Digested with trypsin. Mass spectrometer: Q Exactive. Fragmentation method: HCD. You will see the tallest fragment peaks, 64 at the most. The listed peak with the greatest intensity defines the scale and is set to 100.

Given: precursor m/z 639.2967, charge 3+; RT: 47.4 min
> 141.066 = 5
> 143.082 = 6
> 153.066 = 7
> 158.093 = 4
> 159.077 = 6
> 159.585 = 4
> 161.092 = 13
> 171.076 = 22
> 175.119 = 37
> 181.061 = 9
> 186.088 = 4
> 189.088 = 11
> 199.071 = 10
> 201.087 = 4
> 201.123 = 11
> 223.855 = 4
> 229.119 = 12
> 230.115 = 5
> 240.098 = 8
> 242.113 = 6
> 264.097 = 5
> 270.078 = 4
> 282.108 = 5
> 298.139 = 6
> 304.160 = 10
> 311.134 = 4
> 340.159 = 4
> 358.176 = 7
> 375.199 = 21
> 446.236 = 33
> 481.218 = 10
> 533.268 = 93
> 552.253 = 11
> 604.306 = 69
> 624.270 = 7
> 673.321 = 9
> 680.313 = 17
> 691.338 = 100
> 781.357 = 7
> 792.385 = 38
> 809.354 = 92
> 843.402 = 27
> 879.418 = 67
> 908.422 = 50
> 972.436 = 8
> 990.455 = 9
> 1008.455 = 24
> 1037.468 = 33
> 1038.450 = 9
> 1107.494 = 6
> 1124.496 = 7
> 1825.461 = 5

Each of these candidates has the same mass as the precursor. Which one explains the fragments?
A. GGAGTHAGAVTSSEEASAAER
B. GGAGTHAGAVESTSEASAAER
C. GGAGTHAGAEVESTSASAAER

GGAGTHAGAEVESTSASAAER, choice C.

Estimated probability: 0.99
Annotated peaks: 175.119 y1 | 304.160 y2 | 375.199 y3 | 446.236 y4 | 533.268 y5 | 604.306 y6 | 691.338 y7 | 792.385 y8 | 879.418 y9 | 1008.455 y10 | 186.088 b3 | 481.218 b6 | 552.253 b7 | 680.313 b9 | 809.354 b10 | 908.422 b11 | 1037.468 b12 | 1124.496 b13 | 358.176 y3-NH3 | 673.321 y7-H2O | 990.455 y10-H2O | 158.093 a3 | 781.357 a10 | 141.066 internal-GT-H2O | 143.082 internal-AA | 159.077 internal-GT | 161.092 internal-ST-CO | 171.076 internal-ST-H2O | 189.088 internal-ST | 201.087 internal-AE | 201.123 internal-EV-CO | 229.119 internal-EV | 230.115 internal-AGT